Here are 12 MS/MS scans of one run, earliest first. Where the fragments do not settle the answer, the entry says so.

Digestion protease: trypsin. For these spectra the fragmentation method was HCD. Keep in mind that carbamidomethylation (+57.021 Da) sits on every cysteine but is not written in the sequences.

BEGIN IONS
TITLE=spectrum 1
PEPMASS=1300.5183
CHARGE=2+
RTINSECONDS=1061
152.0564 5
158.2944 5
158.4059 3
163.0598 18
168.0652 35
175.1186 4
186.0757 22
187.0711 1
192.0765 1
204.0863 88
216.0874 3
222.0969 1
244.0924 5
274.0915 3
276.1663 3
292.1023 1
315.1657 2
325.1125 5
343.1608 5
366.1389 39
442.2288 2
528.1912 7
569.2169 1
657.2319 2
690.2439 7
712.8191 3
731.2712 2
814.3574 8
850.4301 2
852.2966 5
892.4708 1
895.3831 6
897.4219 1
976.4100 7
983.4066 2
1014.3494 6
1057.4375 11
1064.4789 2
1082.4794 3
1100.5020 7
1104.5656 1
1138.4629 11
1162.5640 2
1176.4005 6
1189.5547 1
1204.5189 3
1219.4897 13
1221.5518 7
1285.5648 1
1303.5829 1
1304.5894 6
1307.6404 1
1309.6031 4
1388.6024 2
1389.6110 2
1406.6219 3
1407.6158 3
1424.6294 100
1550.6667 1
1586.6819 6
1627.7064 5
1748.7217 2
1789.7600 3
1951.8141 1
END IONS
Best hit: DAGVVCTNETR with an N-glycan of about 1378 Da, composition not settled
Certainty: 90%
Precursor neutral mass: 2599.022 Da
Ions assigned:
mz,ion
175.1186,y(1)
276.1663,y(2)
187.0711,b(2)
244.0924,b(3)
343.1608,b(4)
442.2288,b(5)
315.1657,a(4)
168.0652,HexNAc-2H2O
186.0757,HexNAc-H2O
204.0863,HexNAc
366.1389,HexHexNAc
528.1912,Hex2HexNAc
712.8191,Y1++
814.3574,Y2++
895.3831,Y3++
976.4100,Y4++
1057.4375,Y5++
1221.5518,Y0
1424.6294,Y1
1627.7064,Y2
1789.7600,Y3
1951.8141,Y4

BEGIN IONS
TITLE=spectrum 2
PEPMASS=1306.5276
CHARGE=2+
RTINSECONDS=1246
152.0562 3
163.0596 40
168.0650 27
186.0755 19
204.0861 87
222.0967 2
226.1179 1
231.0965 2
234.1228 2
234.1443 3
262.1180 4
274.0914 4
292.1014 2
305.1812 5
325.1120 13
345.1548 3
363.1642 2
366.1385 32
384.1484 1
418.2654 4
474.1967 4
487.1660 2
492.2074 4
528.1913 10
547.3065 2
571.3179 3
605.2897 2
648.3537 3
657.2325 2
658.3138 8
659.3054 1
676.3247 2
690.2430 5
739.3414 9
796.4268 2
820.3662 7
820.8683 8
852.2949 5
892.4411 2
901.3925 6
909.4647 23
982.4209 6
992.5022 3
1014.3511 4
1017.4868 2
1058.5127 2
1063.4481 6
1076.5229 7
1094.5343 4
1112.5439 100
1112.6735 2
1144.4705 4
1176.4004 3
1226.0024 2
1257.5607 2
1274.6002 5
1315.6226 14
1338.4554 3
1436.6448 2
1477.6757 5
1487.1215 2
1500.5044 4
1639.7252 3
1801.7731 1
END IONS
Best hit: NFTEIASK plus an N-glycan near 1703 Da; its composition is open
Certainty: 90%
Precursor neutral mass: 2611.041 Da
Ions assigned:
mz,ion
234.1443,y(2)
305.1812,y(3)
418.2654,y(4)
547.3065,y(5)
648.3537,y(6)
262.1180,b(2)
363.1642,b(3)
492.2074,b(4)
605.2897,b(5)
676.3247,b(6)
345.1548,b(3)-H2O
474.1967,b(4)-H2O
658.3138,b(6)-H2O
659.3054,b(6)-NH3
234.1228,a(2)
168.0650,HexNAc-2H2O
186.0755,HexNAc-H2O
204.0861,HexNAc
366.1385,HexHexNAc
528.1913,Hex2HexNAc
739.3414,Y3++
820.3662,Y4++
901.3925,Y5++
909.4647,Y0
1112.5439,Y1
1315.6226,Y2
1477.6757,Y3
1639.7252,Y4
1801.7731,Y5
231.0965,int. TE
820.8683,Y4++ iso1

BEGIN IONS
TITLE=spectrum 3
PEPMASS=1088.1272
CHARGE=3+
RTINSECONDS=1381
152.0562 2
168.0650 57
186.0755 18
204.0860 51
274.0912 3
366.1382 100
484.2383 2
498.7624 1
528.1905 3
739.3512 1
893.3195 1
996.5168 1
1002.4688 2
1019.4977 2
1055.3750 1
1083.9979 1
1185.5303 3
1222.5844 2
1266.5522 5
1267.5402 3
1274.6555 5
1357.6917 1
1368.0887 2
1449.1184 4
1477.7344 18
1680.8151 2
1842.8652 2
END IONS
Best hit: unidentified
Precursor neutral mass: 3261.360 Da

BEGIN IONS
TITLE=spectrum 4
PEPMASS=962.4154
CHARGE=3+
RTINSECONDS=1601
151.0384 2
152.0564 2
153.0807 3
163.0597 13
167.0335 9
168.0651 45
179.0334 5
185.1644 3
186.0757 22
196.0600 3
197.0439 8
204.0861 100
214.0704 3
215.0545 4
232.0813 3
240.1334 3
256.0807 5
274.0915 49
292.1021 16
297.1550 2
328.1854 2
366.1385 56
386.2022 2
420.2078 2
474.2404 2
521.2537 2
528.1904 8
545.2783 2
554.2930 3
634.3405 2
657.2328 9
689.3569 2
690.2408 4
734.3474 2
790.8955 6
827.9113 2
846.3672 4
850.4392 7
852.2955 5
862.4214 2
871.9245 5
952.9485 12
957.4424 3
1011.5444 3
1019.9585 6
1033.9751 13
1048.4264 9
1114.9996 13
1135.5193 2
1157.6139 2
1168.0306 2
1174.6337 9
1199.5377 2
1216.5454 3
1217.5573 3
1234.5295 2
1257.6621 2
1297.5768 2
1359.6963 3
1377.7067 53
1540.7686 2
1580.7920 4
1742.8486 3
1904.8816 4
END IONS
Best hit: IVDVN[Glycan:HexNAc3Hex5NeuAc1]LTSEGK
Certainty: 90%
Formula: C115H193N17O67; Precursor neutral mass: 2884.224 Da; Residues whose order the peaks leave open: I1-D3, V4-N5, S8-K11
Ions assigned:
mz,ion
420.2078,y(4)
521.2537,y(5)
634.3405,y(6)
328.1854,b(3)
185.1644,a(2)
168.0651,HexNAc-2H2O
186.0757,HexNAc-H2O
204.0861,HexNAc
274.0915,NeuAc-H2O
292.1021,NeuAc
366.1385,HexHexNAc
528.1904,Hex2HexNAc
657.2328,HexHexNAcNeuAc
689.3569,Y1++
790.8955,Y2++
871.9245,Y3++
952.9485,Y4++
1033.9751,Y5++
1174.6337,Y0
1377.7067,Y1
1580.7920,Y2
1742.8486,Y3
1904.8816,Y4

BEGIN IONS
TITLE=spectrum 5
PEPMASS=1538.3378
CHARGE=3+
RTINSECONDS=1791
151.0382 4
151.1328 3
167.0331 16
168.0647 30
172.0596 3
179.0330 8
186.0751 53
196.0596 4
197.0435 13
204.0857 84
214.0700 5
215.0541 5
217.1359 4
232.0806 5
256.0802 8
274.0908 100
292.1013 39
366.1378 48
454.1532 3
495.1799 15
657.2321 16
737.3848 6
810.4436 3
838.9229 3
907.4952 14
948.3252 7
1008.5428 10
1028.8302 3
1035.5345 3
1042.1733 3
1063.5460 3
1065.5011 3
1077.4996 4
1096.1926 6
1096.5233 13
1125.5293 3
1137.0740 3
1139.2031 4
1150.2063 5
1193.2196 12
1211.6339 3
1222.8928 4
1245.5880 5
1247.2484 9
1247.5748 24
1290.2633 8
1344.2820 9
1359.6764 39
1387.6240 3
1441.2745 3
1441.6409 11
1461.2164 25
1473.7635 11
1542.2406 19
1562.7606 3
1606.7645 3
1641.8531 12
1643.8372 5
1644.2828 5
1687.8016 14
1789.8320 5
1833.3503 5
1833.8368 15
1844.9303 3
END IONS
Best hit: no peptide assigned
Precursor neutral mass: 4611.992 Da

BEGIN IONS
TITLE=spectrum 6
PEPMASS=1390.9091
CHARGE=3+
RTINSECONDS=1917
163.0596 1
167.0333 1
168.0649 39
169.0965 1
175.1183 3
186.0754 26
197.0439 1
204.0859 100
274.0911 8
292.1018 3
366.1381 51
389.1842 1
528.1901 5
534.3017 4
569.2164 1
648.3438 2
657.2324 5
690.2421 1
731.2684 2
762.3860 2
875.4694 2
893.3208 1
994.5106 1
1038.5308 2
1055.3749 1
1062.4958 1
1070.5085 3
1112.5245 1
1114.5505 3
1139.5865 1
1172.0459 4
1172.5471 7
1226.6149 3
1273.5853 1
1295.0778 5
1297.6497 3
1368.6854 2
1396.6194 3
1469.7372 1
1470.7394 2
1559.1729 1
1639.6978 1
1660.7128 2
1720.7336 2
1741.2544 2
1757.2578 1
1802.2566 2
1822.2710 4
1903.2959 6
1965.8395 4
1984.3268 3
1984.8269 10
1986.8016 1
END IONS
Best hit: MDPPCTNTTAASTYLNNPYVR, glycosylated (about 1785 Da of glycan, composition uncertain)
Certainty: 90%
Precursor neutral mass: 4169.705 Da
Ions assigned:
mz,ion
175.1183,y(1)
534.3017,y(4)
648.3438,y(5)
762.3860,y(6)
875.4694,y(7)
1038.5308,y(8)
1139.5865,y(9)
1226.6149,y(10)
1297.6497,y(11)
1368.6854,y(12)
1469.7372,y(13)
1070.5085,y(19)++
1720.7336,b(16)-H2O
168.0649,HexNAc-2H2O
186.0754,HexNAc-H2O
204.0859,HexNAc
366.1381,HexHexNAc
528.1901,Hex2HexNAc
1295.0778,Y1++
1396.6194,Y2++
1639.6978,Y5++
1470.7394,y(13) iso1

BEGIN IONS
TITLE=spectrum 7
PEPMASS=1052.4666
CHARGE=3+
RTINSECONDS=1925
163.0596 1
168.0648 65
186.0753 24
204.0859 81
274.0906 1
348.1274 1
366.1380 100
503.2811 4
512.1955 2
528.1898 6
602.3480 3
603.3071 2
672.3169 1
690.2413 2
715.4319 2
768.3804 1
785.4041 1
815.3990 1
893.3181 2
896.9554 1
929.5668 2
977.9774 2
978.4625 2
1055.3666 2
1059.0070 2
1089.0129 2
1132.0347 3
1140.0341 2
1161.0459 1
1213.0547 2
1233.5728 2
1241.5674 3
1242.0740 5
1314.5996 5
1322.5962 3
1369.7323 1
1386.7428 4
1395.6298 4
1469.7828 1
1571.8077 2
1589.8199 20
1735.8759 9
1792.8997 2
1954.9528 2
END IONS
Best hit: EVN[Glycan:HexNAc4Hex5Fuc1]DTLLVNELK
Certainty: 90%
Formula: C128H215N19O71; Precursor neutral mass: 3154.378 Da; Residues whose order the peaks leave open: E1-D4, T5-L6, N9-K12
Ions assigned:
mz,ion
503.2811,y(4)
602.3480,y(5)
715.4319,y(6)
929.5668,y(8)
672.3169,b(6)
785.4041,b(7)
768.3804,b(7)-NH3
168.0648,HexNAc-2H2O
186.0753,HexNAc-H2O
204.0859,HexNAc
366.1380,HexHexNAc
512.1955,HexHexNAcFuc
528.1898,Hex2HexNAc
896.9554,Y2++
977.9774,Y3++
1059.0070,Y4++
1140.0341,Y5++
1386.7428,Y0
1589.8199,Y1
1735.8759,Y1+Fuc
1792.8997,Y2
1954.9528,Y3

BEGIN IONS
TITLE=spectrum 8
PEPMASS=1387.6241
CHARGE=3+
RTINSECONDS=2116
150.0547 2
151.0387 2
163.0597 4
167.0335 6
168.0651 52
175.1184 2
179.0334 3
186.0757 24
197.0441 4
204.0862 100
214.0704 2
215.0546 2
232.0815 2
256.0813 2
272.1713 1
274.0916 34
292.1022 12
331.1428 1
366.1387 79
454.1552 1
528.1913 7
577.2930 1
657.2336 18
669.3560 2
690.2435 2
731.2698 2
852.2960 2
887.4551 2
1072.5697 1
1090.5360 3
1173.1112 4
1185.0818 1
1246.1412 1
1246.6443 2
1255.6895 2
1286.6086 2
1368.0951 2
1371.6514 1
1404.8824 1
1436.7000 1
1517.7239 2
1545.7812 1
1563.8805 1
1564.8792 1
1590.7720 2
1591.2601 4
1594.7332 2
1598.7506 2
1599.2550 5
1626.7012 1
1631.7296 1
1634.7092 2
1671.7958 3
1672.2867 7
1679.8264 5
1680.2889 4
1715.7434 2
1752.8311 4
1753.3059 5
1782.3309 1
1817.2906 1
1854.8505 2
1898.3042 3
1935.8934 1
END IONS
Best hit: no confident match
Precursor neutral mass: 4159.850 Da

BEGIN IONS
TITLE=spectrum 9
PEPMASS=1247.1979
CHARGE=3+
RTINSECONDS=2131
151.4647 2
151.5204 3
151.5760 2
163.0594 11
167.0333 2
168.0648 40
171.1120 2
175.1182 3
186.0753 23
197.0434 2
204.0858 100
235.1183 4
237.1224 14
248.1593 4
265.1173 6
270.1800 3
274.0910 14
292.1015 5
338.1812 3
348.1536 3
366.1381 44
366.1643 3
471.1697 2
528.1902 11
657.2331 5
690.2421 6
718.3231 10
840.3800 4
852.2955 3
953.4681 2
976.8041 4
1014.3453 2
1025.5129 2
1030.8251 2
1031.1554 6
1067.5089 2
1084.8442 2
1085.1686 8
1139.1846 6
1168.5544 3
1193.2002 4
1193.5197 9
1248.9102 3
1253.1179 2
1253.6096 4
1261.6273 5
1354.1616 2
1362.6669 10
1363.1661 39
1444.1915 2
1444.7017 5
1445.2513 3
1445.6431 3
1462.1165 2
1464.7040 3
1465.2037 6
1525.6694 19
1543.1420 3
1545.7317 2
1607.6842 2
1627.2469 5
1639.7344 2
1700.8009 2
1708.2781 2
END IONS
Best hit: no reliable match
Precursor neutral mass: 3738.572 Da

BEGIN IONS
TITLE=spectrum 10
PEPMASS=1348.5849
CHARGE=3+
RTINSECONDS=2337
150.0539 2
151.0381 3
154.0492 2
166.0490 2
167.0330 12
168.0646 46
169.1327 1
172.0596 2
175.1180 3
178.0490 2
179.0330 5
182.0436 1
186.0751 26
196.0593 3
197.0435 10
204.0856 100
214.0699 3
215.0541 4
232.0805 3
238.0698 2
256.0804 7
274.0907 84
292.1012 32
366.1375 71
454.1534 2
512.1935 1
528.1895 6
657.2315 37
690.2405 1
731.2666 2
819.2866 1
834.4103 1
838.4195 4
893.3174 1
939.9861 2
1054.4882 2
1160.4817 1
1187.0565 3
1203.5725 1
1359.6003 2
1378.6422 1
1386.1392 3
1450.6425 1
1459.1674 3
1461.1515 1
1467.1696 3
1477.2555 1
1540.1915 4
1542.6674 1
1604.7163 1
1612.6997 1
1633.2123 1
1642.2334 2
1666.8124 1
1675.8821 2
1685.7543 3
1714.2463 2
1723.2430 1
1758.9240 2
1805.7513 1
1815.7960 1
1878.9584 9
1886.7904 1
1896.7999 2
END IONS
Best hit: VLPVNVTDYCQLVR plus an N-glycan near 2368 Da; its composition is open
Certainty: 90%
Precursor neutral mass: 4042.733 Da
Ions assigned:
mz,ion
175.1180,y(1)
838.4195,y(6)
1054.4882,y(8)
168.0646,HexNAc-2H2O
186.0751,HexNAc-H2O
204.0856,HexNAc
274.0907,NeuAc-H2O
292.1012,NeuAc
366.1375,HexHexNAc
512.1935,HexHexNAcFuc
528.1895,Hex2HexNAc
657.2315,HexHexNAcNeuAc
939.9861,Y1++
1203.5725,Y4++
1675.8821,Y0
1878.9584,Y1

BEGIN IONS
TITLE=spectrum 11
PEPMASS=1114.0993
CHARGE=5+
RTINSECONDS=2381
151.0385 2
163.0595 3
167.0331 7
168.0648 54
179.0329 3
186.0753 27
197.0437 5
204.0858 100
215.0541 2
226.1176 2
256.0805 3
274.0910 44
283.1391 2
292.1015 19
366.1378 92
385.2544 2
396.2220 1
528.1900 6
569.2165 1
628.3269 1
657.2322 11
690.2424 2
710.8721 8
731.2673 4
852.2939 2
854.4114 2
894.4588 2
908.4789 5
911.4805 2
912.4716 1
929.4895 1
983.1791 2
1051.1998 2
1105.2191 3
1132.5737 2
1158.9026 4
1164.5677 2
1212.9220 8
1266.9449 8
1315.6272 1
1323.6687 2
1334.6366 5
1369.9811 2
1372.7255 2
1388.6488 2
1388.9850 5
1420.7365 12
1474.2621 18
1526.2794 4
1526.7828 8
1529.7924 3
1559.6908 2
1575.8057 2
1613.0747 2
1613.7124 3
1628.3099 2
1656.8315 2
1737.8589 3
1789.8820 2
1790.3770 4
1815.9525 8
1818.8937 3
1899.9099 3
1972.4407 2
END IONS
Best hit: unidentified
Precursor neutral mass: 5565.460 Da

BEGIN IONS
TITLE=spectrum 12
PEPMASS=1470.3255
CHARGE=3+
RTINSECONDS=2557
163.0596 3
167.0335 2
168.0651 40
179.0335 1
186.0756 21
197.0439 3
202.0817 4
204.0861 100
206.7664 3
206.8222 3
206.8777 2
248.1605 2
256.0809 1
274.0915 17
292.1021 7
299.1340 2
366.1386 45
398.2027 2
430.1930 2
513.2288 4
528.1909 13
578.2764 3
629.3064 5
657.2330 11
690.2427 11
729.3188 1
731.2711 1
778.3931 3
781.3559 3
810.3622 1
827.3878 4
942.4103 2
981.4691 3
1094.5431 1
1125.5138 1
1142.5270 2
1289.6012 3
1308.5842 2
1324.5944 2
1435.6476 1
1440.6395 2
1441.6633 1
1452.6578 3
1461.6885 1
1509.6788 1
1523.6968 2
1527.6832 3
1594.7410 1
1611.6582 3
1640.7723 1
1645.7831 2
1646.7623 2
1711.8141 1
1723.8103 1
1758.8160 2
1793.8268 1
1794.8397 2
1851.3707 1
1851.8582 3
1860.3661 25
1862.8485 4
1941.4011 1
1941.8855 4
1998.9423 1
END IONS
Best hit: SNLDPSNVDSLFYAAQASQALSGCEISISNETK with an N-glycan of about 892 Da, composition not settled
Certainty: 90%
Precursor neutral mass: 4407.955 Da
Ions assigned:
mz,ion
248.1605,y(2)
578.2764,y(5)
778.3931,y(7)
1324.5944,y(12)
1723.8103,y(16)
1794.8397,y(17)
202.0817,b(2)
430.1930,b(4)
827.3878,b(8)
942.4103,b(9)
1142.5270,b(11)
1289.6012,b(12)
1452.6578,b(13)
1523.6968,b(14)
1594.7410,b(15)
1793.8268,b(17)
810.3622,b(8)-NH3
1125.5138,b(11)-NH3
1435.6476,b(13)-NH3
1862.8485,b(18)-H2O
168.0651,HexNAc-2H2O
186.0756,HexNAc-H2O
204.0861,HexNAc
366.1386,HexHexNAc
528.1909,Hex2HexNAc
1758.8160,Y0++
1860.3661,Y1++
299.1340,int. PSN
398.2027,int. PSNV
513.2288,int. PSNVD